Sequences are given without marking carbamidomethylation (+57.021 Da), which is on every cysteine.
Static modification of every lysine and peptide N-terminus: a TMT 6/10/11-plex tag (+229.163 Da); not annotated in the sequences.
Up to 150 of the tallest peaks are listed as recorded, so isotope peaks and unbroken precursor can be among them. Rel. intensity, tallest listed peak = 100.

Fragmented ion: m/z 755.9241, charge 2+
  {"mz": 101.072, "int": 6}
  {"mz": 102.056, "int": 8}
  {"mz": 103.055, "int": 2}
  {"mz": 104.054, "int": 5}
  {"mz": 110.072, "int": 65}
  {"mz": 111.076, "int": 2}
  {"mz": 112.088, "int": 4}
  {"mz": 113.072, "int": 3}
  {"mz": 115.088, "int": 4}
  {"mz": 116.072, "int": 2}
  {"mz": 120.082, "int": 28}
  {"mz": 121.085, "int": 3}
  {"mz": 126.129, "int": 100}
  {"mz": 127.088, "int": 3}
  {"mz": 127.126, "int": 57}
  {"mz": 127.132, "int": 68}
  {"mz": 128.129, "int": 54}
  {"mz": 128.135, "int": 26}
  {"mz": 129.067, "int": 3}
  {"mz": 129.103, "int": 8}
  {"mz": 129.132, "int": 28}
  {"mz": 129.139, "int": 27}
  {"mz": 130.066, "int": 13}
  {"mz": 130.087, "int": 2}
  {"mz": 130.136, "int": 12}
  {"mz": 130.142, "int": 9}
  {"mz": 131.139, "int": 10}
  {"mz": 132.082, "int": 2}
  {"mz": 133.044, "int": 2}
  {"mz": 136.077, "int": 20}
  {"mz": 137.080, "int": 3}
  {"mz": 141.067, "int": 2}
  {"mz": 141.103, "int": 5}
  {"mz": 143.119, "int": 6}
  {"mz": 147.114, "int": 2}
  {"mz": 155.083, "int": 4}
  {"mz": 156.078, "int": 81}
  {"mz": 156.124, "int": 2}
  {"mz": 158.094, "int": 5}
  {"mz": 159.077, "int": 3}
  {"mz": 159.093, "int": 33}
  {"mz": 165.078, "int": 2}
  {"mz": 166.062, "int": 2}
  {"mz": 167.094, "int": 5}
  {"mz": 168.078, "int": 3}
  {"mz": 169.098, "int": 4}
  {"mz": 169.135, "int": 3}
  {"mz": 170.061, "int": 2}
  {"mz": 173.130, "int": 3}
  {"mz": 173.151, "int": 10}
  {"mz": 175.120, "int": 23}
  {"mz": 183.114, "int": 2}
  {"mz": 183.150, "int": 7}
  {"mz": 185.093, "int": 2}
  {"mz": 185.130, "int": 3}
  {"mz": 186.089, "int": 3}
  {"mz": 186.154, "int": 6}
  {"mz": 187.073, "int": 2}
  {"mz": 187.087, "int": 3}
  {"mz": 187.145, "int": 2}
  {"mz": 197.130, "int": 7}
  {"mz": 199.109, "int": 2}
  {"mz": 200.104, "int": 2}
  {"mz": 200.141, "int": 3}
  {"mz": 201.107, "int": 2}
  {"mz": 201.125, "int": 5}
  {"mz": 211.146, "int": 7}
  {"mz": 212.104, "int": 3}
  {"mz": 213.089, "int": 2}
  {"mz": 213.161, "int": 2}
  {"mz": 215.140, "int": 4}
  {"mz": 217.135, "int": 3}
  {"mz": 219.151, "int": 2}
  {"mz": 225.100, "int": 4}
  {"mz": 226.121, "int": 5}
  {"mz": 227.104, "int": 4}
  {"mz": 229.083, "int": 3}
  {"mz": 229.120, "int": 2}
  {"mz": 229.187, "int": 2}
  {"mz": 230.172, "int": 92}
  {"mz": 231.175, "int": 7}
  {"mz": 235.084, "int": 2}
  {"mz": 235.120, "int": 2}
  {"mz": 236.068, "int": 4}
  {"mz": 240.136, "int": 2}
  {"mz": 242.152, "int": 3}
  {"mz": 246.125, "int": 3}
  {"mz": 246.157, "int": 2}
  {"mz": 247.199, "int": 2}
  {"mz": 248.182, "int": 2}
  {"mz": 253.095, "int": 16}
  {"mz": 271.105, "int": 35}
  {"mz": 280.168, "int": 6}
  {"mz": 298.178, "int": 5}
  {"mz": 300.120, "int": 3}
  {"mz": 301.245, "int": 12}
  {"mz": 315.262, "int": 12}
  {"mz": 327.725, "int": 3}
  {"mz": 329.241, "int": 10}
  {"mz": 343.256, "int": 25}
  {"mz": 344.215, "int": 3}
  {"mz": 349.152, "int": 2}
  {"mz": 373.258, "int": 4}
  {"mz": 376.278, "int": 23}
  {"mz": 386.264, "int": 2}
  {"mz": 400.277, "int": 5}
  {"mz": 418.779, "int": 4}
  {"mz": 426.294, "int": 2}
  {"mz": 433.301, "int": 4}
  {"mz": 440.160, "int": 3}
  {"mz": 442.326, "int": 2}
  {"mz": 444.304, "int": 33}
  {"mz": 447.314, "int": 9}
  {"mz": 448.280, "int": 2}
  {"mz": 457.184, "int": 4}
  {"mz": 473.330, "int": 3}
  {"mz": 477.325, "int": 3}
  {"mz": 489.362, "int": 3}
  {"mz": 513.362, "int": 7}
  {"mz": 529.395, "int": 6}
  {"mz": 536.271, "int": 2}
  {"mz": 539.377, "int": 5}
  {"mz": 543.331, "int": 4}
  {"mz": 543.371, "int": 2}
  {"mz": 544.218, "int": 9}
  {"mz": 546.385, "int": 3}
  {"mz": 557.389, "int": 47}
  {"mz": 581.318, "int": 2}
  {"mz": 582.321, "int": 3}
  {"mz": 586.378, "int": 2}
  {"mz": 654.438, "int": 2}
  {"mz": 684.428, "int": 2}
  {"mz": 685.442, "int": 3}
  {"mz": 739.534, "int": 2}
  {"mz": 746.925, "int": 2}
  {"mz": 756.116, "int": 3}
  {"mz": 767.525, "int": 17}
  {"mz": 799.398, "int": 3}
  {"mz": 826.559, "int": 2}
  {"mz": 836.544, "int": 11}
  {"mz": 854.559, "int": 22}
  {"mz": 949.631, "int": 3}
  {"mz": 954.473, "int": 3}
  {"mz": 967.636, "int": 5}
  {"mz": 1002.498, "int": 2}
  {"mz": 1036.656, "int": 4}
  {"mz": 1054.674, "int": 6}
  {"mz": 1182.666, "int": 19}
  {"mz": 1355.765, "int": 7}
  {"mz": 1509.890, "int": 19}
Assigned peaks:
- immonium H, 110.072
- immonium H iso1, 111.076
- reporter ion, 126.129
- reporter ion, 127.126
- reporter ion, 127.132
- reporter ion, 128.129
- reporter ion, 128.135
- reporter ion, 129.132
- reporter ion, 129.139
- reporter ion, 130.136
- reporter ion, 130.142
- reporter ion, 131.139
- y1, 156.078
- immonium W, 159.093
- int. LS-CO, 173.130
- int. LS-H2O, 183.114
- int. LP-CO, 183.150
- int. TL-CO, 187.145
- int. TL-H2O, 197.130
- int. LS, 201.125
- int. LP, 211.146
- int. TL, 215.140
- tag ion, 230.172
- tag ion iso1, 231.175
- y2-H2O, 253.095
- y2, 271.105
- int. PLS-H2O, 280.168
- int. PLS, 298.178
- a1, 315.262
- b1, 343.256
- b2-H2O, 426.294
- b2, 444.304
- y3, 457.184
- a3, 529.395
- b3-H2O, 539.377
- y4, 544.218
- b3, 557.389
- b4, 654.438
- a5, 739.534
- parent-H2O^2, 746.925
- b5, 767.525
- a6, 826.559
- b6-H2O, 836.544
- b6, 854.559
- b7-H2O, 949.631
- y8, 954.473
- b7, 967.636
- b8-H2O, 1036.656
- b8, 1054.674
Interpretation: LTLPLSLSWDH [99%]
Precursor mass error: -3.8 ppm
Neutral mass: 1509.834 Da
Peptide ends: one end was not made by the enzyme
Order not fixed by the main ion series: none

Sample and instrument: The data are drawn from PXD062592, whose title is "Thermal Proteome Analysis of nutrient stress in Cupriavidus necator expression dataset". The biological material was derived from Cupriavidus necator H16. Experimental condition: strain: H16; material: cells. Digest: trypsin. Acquisition was done on Q Exactive. Processing: isotope clusters collapsed and converted to charge 1; other peaks left as measured.